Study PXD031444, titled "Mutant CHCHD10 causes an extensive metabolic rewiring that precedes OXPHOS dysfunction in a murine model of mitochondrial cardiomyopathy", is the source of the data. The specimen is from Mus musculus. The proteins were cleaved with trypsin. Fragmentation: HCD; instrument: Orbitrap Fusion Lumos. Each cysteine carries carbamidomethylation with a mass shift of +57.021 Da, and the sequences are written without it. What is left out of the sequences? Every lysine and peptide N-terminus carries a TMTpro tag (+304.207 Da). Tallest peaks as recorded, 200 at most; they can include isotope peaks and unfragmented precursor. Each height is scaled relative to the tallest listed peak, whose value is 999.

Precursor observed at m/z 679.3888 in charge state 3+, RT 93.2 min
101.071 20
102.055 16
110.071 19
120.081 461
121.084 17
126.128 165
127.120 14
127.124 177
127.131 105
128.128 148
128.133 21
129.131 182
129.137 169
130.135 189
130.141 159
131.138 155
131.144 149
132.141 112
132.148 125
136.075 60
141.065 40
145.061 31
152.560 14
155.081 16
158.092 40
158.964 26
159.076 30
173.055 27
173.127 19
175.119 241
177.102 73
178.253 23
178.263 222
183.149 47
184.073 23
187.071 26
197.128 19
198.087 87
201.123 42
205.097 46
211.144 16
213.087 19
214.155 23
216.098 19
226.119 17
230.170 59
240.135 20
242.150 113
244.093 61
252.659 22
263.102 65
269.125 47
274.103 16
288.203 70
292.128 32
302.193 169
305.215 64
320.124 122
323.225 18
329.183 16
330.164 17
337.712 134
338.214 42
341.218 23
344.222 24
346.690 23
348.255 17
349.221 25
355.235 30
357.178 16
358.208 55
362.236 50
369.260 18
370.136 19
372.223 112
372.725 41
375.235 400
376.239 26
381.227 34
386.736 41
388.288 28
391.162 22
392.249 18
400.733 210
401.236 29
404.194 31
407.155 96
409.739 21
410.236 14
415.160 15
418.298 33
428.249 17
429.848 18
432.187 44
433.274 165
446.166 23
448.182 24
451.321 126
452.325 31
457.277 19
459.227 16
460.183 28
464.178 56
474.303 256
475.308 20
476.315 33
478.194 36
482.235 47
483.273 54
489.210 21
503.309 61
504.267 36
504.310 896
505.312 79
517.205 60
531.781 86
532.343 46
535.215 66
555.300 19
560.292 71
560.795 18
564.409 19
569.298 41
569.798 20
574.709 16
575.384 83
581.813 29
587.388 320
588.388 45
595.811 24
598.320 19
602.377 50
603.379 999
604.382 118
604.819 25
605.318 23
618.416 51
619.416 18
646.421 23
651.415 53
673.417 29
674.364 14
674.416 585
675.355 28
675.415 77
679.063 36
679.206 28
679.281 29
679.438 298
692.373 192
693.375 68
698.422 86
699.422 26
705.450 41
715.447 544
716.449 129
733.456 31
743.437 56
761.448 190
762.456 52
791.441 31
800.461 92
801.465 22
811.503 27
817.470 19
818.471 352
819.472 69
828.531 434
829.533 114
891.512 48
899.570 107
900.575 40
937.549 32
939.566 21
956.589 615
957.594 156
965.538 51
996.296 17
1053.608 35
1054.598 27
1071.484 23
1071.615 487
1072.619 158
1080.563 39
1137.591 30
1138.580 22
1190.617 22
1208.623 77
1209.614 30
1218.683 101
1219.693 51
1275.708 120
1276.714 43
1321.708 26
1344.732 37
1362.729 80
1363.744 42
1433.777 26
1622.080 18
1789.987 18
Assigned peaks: 175.119: y1 +R | 288.203: y2 +L | 375.235: y3 +S | 474.303: y4 +V | 587.388: y5 +L | 715.447: y6 +Q | 828.531: y7 +I | 899.570: y8 +A | 956.589: y9 +G | 1071.615: y10 +D | 1218.683: y11 +F | 1275.708: y12 +G | 1362.729: y13 +S | 1433.777: y14 +A | 362.236: b1 +G | 433.274: b2 +A | 504.310: b3 +A | 603.379: b4 +V | 674.416: b5 +A | 761.448: b6 +S | 818.471: b7 +G | 965.538: b8 +F | 1080.563: b9 +D | 1137.591: b10 +G | 1208.623: b11 +A | 1321.708: b12 +I | 158.092: y1-17 | 358.208: y3-17 | 457.277: y4-17 | 698.422: y6-17 | 349.221: y6-18^2 | 811.503: y7-17 | 939.566: y9-17 | 1053.608: y10-18 | 1054.598: y10-17 | 1344.732: y13-18 | 743.437: b6-18 | 800.461: b7-18 | 1190.617: b11-18 | 476.315: a3 | 575.384: a4 | 646.421: a5 | 733.456: a6 | 937.549: a8 | 141.065: int. AS-18 | 145.061: int. SG | 159.076: int. AS | 173.055: int. DG | 173.127: int. SL-28 | 177.102: int. GF-28 | 198.087: int. ASG-18 | 201.123: int. SL | 205.097: int. GF | 214.155: int. IQ-28 | 216.098: int. ASG | 242.150: int. IQ | 244.093: int. DGA | 263.102: int. FD | 292.128: int. SGF | 320.124: int. GFD | 329.183: int. AVAS | 341.218: int. QLV | 355.235: int. IQL | 357.178: int. DGAI | 391.162: int. FDGA | 407.155: int. SGFD | 428.249: int. QLVS | 101.071: Q immonium | 120.081: F immonium | 305.215: intact tag | 126.128: reporter | 127.120: reporter | 127.124: reporter | 127.131: reporter | 128.128: reporter | 128.133: reporter | 129.131: reporter | 129.137: reporter | 130.135: reporter | 130.141: reporter | 131.138: reporter | 131.144: reporter | 132.141: reporter | 132.148: reporter | 121.084: F immonium+i | 376.239: y3+i | 475.308: y4+i | 505.312: b3+i | 588.388: y5+i | 604.382: b4+i | 675.415: b5+i | 699.422: y6-17+i | 716.449: y6+i | 762.456: b6+i | 801.465: b7-18+i | 819.472: b7+i | 829.533: y7+i | 900.575: y8+i | 957.594: y9+i | 1072.619: y10+i | 1219.693: y11+i | 1276.714: y12+i | 1363.744: y13+i
Peptide matches:
* GAAVASGFDGAIQLVSLR (0.99)
Molecular formula: C84[13C]7H151N23[15N]2O27
Calculated monoisotopic mass: 2035.1387 Da
Precursor error: +2.9 ppm
Bonds covered: 17 of 17
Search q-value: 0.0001
Species: Mus musculus
Observed mass: 2035.145 Da
Residues the ladder does not order: none